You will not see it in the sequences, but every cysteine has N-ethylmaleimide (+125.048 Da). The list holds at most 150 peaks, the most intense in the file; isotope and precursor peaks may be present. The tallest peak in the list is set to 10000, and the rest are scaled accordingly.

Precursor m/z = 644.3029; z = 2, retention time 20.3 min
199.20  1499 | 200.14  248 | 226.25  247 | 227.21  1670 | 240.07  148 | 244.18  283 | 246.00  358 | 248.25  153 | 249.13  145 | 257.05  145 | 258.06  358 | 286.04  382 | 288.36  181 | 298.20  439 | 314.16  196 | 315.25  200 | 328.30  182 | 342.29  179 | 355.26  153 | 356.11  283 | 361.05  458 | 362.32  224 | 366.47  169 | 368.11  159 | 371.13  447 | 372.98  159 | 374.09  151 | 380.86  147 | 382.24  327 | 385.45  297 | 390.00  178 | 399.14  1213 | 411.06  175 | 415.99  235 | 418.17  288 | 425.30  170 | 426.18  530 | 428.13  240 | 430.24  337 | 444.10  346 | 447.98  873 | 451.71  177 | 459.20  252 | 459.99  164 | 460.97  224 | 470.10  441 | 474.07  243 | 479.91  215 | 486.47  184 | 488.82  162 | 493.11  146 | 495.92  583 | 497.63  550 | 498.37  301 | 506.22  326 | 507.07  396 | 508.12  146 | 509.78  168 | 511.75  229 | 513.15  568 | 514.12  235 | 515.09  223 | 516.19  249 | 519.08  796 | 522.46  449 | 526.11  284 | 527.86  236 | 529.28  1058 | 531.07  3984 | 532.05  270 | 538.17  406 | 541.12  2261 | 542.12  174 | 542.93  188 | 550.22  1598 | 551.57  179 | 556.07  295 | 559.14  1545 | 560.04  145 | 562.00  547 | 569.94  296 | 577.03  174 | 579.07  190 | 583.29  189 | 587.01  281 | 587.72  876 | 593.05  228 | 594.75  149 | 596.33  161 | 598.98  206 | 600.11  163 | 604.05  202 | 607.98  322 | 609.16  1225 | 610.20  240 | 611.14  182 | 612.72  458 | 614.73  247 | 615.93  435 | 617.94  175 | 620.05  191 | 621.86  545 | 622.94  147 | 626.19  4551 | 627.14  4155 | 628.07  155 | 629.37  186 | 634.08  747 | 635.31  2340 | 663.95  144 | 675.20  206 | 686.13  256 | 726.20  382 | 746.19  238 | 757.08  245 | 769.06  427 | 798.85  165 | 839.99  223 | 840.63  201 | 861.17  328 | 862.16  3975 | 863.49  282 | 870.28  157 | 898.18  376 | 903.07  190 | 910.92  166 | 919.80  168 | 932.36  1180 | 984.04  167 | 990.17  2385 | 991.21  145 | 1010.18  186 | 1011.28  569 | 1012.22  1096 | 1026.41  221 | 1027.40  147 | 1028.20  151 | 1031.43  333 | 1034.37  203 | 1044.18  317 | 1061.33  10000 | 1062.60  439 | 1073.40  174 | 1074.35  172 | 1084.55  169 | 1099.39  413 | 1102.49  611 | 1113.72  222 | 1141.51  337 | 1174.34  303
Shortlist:
1. IIAQCDASGER | very high, 99%
Mods: only the fixed ones
Calculated monoisotopic mass: 1286.5925 Da
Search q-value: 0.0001
Residues whose order the peaks leave open: G9-R11
Identified fragments: 199.20 -> a(2), 227.21 -> b(2), 298.20 -> b(3), 361.05 -> y(3), 426.18 -> b(4), 447.98 -> y(4), 519.08 -> y(5), 531.07 -> y(9) 2+, 587.72 -> y(10) 2+, 626.19 -> a(5), 634.08 -> y(6), 635.31 -> p-H2O 2+, 769.06 -> b(6), 862.16 -> y(7), 990.17 -> y(8), 991.21 -> y(8) iso1, 1061.33 -> y(9), 1174.34 -> y(10)

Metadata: Digestion: trypsin. Instrument and fragmentation method: Orbitrap Fusion Lumos, CID. Fragment tolerance: 0.5 m/z.